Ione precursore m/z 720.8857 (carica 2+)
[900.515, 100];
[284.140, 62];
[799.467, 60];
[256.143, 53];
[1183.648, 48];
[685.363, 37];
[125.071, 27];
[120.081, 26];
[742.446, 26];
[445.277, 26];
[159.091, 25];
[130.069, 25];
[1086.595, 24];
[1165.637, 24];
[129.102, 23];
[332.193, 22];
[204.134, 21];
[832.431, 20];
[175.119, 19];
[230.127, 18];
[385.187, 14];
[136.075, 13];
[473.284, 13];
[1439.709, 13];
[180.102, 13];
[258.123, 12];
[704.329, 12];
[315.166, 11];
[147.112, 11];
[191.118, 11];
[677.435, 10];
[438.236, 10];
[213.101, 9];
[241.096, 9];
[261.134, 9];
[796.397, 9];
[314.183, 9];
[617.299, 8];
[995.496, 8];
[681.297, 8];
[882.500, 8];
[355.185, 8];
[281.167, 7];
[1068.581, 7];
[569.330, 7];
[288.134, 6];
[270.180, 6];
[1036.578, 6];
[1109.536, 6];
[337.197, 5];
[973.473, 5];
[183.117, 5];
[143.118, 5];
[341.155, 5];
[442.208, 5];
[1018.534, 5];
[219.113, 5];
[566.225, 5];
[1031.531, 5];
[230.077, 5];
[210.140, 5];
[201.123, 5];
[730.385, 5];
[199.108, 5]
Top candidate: WAPWTGPTVIQGK [almost certain]
Calculated mass: 1439.7561 Da
Precursor error: +0.5 ppm
Cleavages seen: 9 of 12
From protein: Agenet domain-containing protein (LOC112273075, A0A7I4C1J7)
Position in protein: 861-873
Measured neutral mass: 1439.757 Da
Peak annotations: y(1) = 147.11, y(2) = 204.13, y(3) = 332.19, y(4) = 445.28, y(7) = 742.45, y(8) = 799.47, y(9) = 900.52, y(10) = 1086.60, y(11) = 1183.65, b(2) = 258.12, y(1)-H2O = 129.10, y(3)-H2O = 314.18, y(3)-NH3 = 315.17, y(9)-H2O = 882.50, y(10)-H2O = 1068.58, y(11)-H2O = 1165.64, a(2) = 230.13, internal-PT = 199.11, internal-TV = 201.12, internal-PW-CO = 256.14, internal-PW = 284.14, internal-WT = 288.13, internal-PWT = 385.19, internal-PWTG = 442.21, immonium W = 159.09
Probably mixed in: AFDNYFPDIANR (2+), giving y(1) = 175.12, b(2) = 219.11, y(4) = 473.28, y(6) = 685.36, y(7) = 832.43, y(8) = 995.50, y(9) = 1109.54

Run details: Sample details: organism: Physcomitrella patens. The enzyme used for digestion was trypsin. Measurements were performed with Q Exactive as the instrument.